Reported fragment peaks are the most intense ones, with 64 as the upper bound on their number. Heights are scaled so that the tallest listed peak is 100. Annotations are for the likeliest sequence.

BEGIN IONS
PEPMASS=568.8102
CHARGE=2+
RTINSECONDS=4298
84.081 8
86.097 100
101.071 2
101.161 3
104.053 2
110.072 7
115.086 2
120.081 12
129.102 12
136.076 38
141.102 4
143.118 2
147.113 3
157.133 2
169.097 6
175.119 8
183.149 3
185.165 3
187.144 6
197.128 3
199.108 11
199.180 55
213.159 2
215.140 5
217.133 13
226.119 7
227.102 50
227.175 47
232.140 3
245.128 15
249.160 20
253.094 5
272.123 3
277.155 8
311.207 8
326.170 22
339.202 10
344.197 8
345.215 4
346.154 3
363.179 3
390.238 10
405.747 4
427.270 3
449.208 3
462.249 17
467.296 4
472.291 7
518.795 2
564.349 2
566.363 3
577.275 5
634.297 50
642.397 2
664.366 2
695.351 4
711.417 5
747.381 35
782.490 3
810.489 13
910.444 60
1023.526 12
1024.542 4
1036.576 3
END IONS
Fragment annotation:
- 175.119: y1 +R
- 232.140: y2 +G
- 363.179: y3 +M
- 462.249: y4 +V
- 577.275: y5 +D
- 634.297: y6 +G
- 747.381: y7 +L
- 910.444: y8 +Y
- 1023.526: y9 +L
- 227.175: b2 +IL
- 390.238: b3 +Y
- 346.154: y3-NH3
- 199.180: a2
- 249.160: LY-CO internal
- 272.123: GDV internal
- 277.155: LY internal
- 86.097: Imm-L/I
- 104.053: Imm-M
- 136.076: Imm-Y
Rank 1: ILYLGDVMGR, 0.99
Modifications: none | Calculated mass: 1135.6060 Da | Error: -0.1 ppm | Bonds covered: 9 of 9 | Protein: YmdB family metallophosphoesterase (Pden_4509, A1BAM9) | Observed mass: 1135.606 Da | Order taken from the database: none

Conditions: The sample analysed here came from Paracoccus denitrificans SD1. Experimental condition: material: cells. The enzyme used for digestion was trypsin. MS/MS on Orbitrap Exploris 480, fragmentation by HCD.